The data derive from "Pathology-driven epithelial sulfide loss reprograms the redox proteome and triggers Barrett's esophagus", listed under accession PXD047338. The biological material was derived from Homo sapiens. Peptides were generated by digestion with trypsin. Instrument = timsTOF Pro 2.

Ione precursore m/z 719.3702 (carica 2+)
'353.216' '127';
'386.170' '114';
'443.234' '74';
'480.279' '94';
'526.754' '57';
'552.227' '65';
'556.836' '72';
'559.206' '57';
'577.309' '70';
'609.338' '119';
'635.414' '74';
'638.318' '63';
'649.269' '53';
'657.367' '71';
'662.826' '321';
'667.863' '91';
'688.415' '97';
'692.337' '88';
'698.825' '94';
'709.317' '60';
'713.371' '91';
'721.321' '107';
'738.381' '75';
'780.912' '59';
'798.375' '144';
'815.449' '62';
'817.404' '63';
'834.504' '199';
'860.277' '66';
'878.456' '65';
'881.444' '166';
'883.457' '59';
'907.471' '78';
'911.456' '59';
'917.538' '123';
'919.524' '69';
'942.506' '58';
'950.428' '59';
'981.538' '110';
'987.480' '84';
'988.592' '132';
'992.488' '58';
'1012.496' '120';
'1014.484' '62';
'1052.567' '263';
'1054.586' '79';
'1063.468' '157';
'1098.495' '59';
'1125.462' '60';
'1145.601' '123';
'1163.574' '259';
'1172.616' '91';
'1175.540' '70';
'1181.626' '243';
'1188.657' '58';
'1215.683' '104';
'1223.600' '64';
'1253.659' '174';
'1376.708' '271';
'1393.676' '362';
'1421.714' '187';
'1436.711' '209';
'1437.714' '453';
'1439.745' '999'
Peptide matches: {"NAAEAM[Oxidation]LLQLGYK": 0.90}
Mods: oxidation on M6 | Formula: C63H104N16O20S | Theoretical neutral mass: 1436.7334 Da | Matched intensity: 14% | Protein match: Double-stranded RNA-binding protein Staufen homolog 2 (STAU2, Q9NUL3) | Location: 364-376 | Observed mass: 1436.726 Da
Assigned peaks:
| m/z | ion |
|---|---|
| 1052.57 | y9 |
| 1181.63 | y10 |
| 834.50 | y7 |
| 917.54 | y8-CH4SO |
| 386.17 | b4 |
| 981.54 | y8 |
| 480.28 | y4 |
| 1188.66 | y11-CH4SO |